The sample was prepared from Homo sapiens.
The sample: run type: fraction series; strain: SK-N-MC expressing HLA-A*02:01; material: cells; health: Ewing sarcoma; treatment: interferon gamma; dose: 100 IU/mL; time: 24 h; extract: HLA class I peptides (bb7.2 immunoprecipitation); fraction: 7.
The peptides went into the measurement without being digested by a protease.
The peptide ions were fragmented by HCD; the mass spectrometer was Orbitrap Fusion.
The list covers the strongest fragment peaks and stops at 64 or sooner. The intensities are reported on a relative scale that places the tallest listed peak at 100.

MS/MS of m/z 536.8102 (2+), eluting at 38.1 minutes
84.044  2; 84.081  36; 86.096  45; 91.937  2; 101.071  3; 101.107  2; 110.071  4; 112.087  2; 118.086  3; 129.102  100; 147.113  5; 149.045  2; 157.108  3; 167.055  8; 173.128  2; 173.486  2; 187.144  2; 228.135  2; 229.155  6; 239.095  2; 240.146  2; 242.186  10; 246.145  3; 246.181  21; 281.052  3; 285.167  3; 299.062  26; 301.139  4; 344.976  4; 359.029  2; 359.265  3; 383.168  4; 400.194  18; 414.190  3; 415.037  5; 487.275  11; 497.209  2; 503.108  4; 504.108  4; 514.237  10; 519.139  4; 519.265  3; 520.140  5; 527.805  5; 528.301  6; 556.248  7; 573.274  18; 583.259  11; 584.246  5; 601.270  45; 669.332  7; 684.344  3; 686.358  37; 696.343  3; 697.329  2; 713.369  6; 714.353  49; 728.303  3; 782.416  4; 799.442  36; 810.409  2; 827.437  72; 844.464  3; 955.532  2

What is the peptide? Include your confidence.
  RQDNSILKV (99%)

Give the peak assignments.
y1 (118.09) | y2 (246.18) | y3 (359.27) | b2 (285.17) | b3 (400.19) | b4 (514.24) | b5 (601.27) | b5^2 (301.14) | b6 (714.35) | b7 (827.44) | b8 (955.53) | y2-NH3 (229.16) | b3-NH3 (383.17) | b4-NH3 (497.21) | b5-H2O (583.26) | b5-NH3 (584.25) | b6-H2O (696.34) | b6-NH3 (697.33) | b7-NH3 (810.41) | a5 (573.27) | a6 (686.36) | a7 (799.44) | precursor-H2O^2 (527.81) | precursor-NH3^2 (528.30) | internal LK (242.19) | imm Q-NH3 (84.04) | imm K-NH3 (84.08) | imm L/I (86.10) | imm Q (101.07) | imm K (101.11) | imm R-NH3 (112.09)

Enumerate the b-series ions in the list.
b2, b3, b4, b5, b6, b7 and b8.

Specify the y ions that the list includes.
y1, y2 and y3.

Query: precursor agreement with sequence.
We calculate m/z 536.8091, so the error is +2.0 ppm.